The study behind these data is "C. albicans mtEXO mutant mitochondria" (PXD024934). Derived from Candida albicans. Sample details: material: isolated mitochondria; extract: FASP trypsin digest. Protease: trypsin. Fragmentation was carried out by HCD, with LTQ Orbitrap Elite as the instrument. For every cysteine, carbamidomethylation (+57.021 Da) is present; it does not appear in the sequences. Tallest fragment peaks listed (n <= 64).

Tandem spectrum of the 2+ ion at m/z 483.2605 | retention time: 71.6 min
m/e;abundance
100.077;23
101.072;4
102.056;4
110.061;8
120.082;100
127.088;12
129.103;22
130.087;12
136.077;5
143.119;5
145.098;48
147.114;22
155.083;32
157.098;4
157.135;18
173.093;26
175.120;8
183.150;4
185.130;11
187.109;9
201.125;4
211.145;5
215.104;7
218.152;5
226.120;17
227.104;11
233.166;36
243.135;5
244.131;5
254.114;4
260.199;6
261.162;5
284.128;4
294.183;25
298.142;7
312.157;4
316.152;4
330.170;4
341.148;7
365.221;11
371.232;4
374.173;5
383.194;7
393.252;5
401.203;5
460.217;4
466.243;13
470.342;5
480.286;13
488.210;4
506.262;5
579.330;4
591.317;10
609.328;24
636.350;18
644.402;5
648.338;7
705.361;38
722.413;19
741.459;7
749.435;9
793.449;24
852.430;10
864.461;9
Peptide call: LFGGPEFAK
Probability: 99%
Modified residues: none
Chemical formula: C47H68N10O12
Precursor mass error: +4.8 ppm
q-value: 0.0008
Source protein: Glutathione reductase (GLR1, Q59NQ5)
Protein positions: 386-394
Peak labels: 102.056 Imm-E, 120.082 Imm-F, 129.103 y1-H2O, 130.087 y1-NH3, 147.114 y1, 201.125 y2-NH3, 218.152 y2, 233.166 a2, 261.162 b2, 284.128 internal-GPE, 341.148 internal-GGPE, 365.221 y3, 374.173 internal-PEF, 591.317 y5, 648.338 y6, 705.361 y7, 852.430 y8
Likely interfering peptide: ATAIESVFK, 2+, precursor 483.27. Ions: 173.093 b2, 244.131 b3, 294.183 y2, 393.252 y3, 480.286 y4, 609.328 y5, 722.413 y6, 793.449 y7